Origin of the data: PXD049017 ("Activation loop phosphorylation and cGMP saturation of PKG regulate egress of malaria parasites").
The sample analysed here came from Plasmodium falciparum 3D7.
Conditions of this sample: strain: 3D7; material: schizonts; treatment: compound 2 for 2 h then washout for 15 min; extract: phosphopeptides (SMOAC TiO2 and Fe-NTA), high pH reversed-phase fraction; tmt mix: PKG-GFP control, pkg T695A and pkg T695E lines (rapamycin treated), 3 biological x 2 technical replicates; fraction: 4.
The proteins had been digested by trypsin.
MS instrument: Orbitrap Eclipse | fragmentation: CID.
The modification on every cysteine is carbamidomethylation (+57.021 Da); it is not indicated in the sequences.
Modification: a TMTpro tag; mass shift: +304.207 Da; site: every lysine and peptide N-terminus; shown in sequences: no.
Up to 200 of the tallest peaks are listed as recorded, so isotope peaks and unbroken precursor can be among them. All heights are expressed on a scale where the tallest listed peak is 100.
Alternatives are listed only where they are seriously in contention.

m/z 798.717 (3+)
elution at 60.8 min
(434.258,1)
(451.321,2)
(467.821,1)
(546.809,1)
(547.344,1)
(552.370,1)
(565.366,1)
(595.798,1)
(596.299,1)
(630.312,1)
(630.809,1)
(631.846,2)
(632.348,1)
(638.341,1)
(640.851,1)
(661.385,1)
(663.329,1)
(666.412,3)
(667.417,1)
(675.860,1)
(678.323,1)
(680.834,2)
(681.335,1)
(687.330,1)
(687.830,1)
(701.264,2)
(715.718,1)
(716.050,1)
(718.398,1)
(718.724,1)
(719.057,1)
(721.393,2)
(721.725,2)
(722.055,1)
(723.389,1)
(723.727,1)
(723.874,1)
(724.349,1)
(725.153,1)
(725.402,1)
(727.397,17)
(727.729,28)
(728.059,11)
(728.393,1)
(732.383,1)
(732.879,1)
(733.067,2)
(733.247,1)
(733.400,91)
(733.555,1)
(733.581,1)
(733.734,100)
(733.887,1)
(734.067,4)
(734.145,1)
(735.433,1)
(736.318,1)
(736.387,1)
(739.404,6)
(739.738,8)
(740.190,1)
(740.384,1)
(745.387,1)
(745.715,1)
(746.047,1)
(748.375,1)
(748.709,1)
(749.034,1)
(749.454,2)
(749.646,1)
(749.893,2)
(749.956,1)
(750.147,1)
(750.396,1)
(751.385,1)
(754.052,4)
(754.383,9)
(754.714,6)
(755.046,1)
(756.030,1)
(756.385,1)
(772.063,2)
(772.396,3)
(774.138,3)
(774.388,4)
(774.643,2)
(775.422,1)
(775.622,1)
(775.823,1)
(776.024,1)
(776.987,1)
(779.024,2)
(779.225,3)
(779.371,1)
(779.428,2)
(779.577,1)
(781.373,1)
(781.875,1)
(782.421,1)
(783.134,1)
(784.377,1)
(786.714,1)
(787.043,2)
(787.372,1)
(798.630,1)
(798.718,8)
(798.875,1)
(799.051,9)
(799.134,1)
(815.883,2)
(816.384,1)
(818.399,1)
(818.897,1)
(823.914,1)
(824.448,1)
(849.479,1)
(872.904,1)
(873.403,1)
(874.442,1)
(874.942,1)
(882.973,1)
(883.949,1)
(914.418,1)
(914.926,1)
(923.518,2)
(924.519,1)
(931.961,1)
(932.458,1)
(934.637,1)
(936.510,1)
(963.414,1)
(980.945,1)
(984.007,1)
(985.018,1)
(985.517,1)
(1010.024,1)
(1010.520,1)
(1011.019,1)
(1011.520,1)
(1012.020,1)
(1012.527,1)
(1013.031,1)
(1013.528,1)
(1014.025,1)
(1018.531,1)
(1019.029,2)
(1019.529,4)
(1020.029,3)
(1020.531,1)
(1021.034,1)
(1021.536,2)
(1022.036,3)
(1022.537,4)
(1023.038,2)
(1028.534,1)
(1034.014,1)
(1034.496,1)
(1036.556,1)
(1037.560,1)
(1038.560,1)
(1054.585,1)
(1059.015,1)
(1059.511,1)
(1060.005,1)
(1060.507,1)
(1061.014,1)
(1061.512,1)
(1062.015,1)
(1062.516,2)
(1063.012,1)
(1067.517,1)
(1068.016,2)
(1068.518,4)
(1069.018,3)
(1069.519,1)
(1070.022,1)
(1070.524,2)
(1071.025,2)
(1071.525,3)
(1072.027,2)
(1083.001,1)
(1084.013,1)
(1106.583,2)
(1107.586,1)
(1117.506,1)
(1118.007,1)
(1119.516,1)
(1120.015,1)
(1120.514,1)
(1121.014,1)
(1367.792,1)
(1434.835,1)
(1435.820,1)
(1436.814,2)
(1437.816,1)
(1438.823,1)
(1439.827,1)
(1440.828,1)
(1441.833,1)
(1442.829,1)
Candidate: ELNYVNS(+79.97)RSNS(+79.97)NTK
Certainty: 85%
Lower-ranked matches: something unlisted - 15%
PTMs: phosphorylation on S7 and phosphorylation on S11 | Monoisotopic mass: 2393.1275 Da | Intensity explained: 12% | Bonds covered: 13 of 13 | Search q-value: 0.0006 | Stretches of unproven order: none
Explained peaks: 451.321 -> y1 +K | 552.370 -> y2 +T | 666.412 -> y3 +N | 1034.496 -> y6 +SNS(+79.97) | 595.798 -> y7++ +R | 736.318 -> y9++ +NS(+79.97) | 980.945 -> y13++ | 434.258 -> b1 +E | 547.344 -> b2 +L | 661.385 -> b3 +N | 824.448 -> b4 +Y | 923.518 -> b5 +V | 1037.560 -> b6 +N | 680.834 -> b8++ +S(+79.97)R | 724.349 -> b9++ +S | 781.373 -> b10++ +N | 735.433 -> y4-H3PO4 | 849.479 -> y5-H3PO4 | 936.510 -> y6-H3PO4 | 546.809 -> y7-H3PO4++ | 630.312 -> y8-H3PO4++ | 687.330 -> y9-H3PO4++ | 818.399 -> y11-H3PO4++ | 931.961 -> y13-H3PO4++ | 1106.583 -> b7-H3PO4 | 631.846 -> b8-H3PO4++ | 732.383 -> b10-H3PO4++ | 815.883 -> b11-H3PO4++ | 872.904 -> b12-H3PO4++ | 963.414 -> b13-H2O++ | 798.718 -> precursor+++ | 596.299 -> y7++ iso1 | 630.809 -> y8-H3PO4++ iso1 | 632.348 -> b8-H3PO4++ iso1 | 667.417 -> y3 iso1 | 681.335 -> b8++ iso1 | 687.830 -> y9-H3PO4++ iso1 | 732.879 -> b10-H3PO4++ iso1 | 781.875 -> b10++ iso1 | 799.051 -> precursor+++ iso1 | 816.384 -> b11-H3PO4++ iso1 | 818.897 -> y11-H3PO4++ iso1 | 873.403 -> b12-H3PO4++ iso1 | 924.519 -> b5 iso1 | 932.458 -> y13-H3PO4++ iso1 | 1038.560 -> b6 iso1 | 1107.586 -> b7-H3PO4 iso1